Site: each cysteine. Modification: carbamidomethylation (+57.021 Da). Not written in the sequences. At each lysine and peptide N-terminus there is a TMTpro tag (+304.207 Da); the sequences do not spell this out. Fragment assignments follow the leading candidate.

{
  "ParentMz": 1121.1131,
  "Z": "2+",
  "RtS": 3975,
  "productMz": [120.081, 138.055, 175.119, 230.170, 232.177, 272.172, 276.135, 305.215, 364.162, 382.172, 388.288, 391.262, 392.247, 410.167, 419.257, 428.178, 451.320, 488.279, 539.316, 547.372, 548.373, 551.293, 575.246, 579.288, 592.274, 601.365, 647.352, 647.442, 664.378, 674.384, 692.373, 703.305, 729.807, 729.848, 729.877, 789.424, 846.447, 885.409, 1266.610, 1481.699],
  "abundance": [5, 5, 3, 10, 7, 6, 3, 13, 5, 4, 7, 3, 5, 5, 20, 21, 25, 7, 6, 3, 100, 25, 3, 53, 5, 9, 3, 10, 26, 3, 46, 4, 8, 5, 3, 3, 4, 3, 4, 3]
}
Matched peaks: y1 +K 451.320 | y2 +P 548.373 | y3 +V 647.442 | b1 +N 419.257 | b2 +C 579.288 | b3 +I 692.373 | b4 +P 789.424 | b5 +G 846.447 | b9 1266.610 | b11 +QS 1481.699 | a1 391.262 | a2 551.293 | a3 664.378 | internal FQ 276.135 | internal PGSAD 428.178 | internal PGSADF 575.246 | imm(F) 120.081 | intact tag 305.215
Top hit: NCIPGSADFQSLVPK (prob. 99%)
Modified residues: only the fixed ones
Molecular formula: C87[13C]14H163N21[15N]4O29S
Calculated monoisotopic mass: 2240.2120 Da
Precursor mass error: -0.2 ppm
Bond coverage: 10 of 14
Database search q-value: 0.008
Protein: Kalirin (Kalrn, P97924)
Organism: Rattus norvegicus
Stretches of unproven order: S6-F9, Q10-S11

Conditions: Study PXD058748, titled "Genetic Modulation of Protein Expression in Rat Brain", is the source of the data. Biological source: Rattus norvegicus. Recorded for this sample: material: whole brain. Enzymatic digestion was performed using trypsin. These are HCD spectra acquired on Orbitrap Fusion.